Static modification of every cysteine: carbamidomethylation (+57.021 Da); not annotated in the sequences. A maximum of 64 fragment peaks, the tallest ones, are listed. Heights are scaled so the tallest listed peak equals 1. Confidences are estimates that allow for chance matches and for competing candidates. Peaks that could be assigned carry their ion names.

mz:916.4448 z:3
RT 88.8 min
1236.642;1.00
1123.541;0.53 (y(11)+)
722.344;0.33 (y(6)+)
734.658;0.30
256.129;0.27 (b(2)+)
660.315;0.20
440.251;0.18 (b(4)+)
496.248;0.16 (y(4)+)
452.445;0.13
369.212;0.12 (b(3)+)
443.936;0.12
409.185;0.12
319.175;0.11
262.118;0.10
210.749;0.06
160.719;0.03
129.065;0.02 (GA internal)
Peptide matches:
1. [Formyl]-VQLADAYLSGAELAGHGGSSLPEAYSR, uncertain
Measured neutral mass: 2746.313 Da

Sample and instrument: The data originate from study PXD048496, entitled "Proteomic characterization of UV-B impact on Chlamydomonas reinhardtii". Organism of origin: Chlamydomonas reinhardtii. Proteins were cut into peptides with trypsin. Instrument | Q Exactive HF.